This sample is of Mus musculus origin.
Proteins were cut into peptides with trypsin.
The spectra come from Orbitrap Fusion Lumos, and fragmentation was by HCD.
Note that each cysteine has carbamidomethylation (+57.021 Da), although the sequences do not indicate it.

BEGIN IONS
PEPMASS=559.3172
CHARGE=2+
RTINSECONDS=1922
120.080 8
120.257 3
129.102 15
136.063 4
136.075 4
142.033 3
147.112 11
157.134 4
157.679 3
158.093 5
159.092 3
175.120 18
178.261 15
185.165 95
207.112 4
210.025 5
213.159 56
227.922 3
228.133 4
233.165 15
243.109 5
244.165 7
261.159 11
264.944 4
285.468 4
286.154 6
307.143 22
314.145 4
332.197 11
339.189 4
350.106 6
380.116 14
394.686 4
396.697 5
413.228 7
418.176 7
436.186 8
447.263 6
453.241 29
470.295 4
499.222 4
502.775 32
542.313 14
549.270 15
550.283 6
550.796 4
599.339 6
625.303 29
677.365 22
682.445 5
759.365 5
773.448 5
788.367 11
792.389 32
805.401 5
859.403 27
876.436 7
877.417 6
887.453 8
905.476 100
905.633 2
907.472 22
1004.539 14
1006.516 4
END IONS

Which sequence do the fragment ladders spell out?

The precursor has m/z 559.3172 and charge 2+, which gives a neutral mass of 1116.620 Da.

y ladder from the C-terminus, baseline water + proton = 19.018:
y1 147.112: +128.094 = K
y2 307.143: +160.031 = C(+57.02)
y3 436.186: +129.043 = E
y4 549.270: +113.084 = L/I
y5 677.365: +128.095 = K
y6 792.389: +115.024 = D
y7 905.476: +113.087 = L/I
y8 1004.539: +99.063 = V
Between the last y ion and the whole peptide (MH+): 113.09 = L/I

Start at 1.007 (a proton) and follow the b series from the N-terminus:
b2 213.159: +212.152 = tentatively L/I + V, order unknown
b? 682.445: +469.286 = a gap, not read here
What remains between the final b ion and the whole peptide (MH+, less water)? 417.17 = a gap, not read here

IVLDKLECK matches; calculated mass 1116.621 Da. The ladders do not distinguish L from I.

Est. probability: 0.99
Fragment assignments: 147.112: y1 +K, 307.143: y2 +C, 436.186: y3 +E, 549.270: y4 +L, 677.365: y5 +K, 339.189: y5++, 792.389: y6 +D, 396.697: y6++, 905.476: y7 +L, 453.241: y7++, 1004.539: y8 +V, 502.775: y8++, 213.159: b2 +IV, 682.445: b6, 129.102: y1-H2O, 418.176: y3-H2O, 887.453: y7-H2O, 185.165: a2, 550.796: precursor-NH3++, 470.295: int(LDKL)
Probably mixed in: LFAYPDTHR/2 at m/z 560.28, with 175.120: y1, 261.159: b2, 332.197: b3, 413.228: y3, 625.303: y5, 788.367: y6, 859.403: y7